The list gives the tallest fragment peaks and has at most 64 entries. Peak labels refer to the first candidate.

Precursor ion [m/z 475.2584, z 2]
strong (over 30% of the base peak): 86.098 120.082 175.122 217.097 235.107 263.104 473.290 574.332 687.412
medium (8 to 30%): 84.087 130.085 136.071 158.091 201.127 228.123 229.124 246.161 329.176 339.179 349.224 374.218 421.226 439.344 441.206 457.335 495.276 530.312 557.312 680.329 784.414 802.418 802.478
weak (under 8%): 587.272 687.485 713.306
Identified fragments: y1 (175.122), y2 (246.161), y3 (374.218), y4 (473.290), y5 (574.332), y6 (687.412), b2 (263.104), y1-NH3 (158.091), y5-NH3 (557.312), a2 (235.107), TV internal (201.127), L/I immonium (86.098), F immonium (120.082)
Proposed peptide: FDLTVQAR (prob. 0.99)
PTMs: none
Molecular formula: C42H68N12O13
Theoretical neutral mass: 948.5029 Da
Error: -0.7 ppm
Bond coverage: 6 of 7
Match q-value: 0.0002
Protein: Surfactin synthase subunit 1 (srfAA, P27206)
Organism: Bacillus subtilis
Residues whose order the peaks leave open: F1-D2

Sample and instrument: The sample analysed here came from Bacillus subtilis. The protein sample was treated with trypsin for digestion. What were the spectra measured on? TripleTOF 5600.